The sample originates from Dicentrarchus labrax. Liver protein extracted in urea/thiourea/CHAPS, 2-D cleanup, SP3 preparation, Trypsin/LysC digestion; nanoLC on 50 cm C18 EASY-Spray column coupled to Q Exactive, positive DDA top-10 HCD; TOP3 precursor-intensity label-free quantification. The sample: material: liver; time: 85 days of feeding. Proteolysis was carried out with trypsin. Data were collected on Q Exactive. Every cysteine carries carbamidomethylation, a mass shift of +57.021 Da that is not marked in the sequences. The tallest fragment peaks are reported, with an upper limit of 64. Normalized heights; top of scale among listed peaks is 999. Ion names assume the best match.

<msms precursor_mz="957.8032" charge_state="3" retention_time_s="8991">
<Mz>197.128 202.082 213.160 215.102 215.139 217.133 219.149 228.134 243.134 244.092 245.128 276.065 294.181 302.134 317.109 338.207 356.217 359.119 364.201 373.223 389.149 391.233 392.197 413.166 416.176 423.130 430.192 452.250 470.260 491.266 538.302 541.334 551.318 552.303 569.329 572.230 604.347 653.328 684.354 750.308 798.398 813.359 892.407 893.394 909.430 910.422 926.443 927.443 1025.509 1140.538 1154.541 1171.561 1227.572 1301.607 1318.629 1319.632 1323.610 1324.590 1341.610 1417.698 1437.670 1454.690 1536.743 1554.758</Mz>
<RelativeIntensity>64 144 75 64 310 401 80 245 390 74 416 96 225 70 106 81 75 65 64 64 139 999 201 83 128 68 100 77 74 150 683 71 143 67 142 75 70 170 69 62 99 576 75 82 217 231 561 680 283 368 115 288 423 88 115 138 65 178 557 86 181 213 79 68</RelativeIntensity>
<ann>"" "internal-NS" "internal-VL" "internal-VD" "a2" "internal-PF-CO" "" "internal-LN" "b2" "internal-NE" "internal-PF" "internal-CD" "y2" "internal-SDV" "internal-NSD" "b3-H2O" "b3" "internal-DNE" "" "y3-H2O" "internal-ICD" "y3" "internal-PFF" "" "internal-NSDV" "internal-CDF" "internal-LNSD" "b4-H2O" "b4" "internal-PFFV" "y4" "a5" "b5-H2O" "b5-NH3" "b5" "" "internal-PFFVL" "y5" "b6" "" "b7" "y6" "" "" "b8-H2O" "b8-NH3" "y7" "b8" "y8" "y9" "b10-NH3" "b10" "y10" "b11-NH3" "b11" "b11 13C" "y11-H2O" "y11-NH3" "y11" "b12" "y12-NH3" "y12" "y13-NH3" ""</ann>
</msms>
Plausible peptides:
1) ELLNVDNEPFFVLNSDVICDFPFK (prob. 99%)
Calculated mass: 2870.3837 Da
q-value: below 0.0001
Protein: mannose-1-phosphate guanylyltransferase (gmppb, A0A8C4GGE3)
Precursor neutral mass: 2870.388 Da